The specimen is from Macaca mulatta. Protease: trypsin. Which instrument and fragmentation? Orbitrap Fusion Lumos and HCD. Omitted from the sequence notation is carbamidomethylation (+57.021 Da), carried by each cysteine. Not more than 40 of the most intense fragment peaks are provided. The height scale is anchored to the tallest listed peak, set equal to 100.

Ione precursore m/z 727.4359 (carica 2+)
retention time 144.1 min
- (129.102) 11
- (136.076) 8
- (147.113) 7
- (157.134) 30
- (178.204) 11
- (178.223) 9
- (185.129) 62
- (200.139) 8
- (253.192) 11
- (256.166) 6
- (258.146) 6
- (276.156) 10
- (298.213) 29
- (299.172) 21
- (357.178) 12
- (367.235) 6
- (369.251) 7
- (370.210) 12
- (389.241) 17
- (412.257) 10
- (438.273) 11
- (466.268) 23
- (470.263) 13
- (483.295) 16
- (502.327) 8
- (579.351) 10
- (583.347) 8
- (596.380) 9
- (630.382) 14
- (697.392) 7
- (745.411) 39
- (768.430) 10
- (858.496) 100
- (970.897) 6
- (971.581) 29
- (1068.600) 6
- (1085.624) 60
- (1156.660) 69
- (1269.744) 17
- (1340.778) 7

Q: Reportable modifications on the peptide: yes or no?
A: No, none to report.

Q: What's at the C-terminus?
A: K, that is, lysine.

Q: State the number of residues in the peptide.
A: Length: 13 residues.

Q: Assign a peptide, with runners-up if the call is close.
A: IAIANIIDQIIEK
Posterior probability: 99%

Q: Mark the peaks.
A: 147.113: y1, 276.156: y2, 389.241: y3, 502.327: y4, 630.382: y5, 745.411: y6, 858.496: y7, 971.581: y8, 1085.624: y9, 1156.660: y10, 1269.744: y11, 1340.778: y12, 185.129: b2, 298.213: b3, 369.251: b4, 483.295: b5, 596.380: b6, 129.102: y1-H2O, 258.146: y2-H2O, 1068.600: y9-NH3, 466.268: b5-NH3, 579.351: b6-NH3, 157.134: a2, 256.166: int(AIA), 299.172: int(IAN), 357.178: int(IDQ), 370.210: int(AIAN), 412.257: int(IANI), 470.263: int(IIDQ)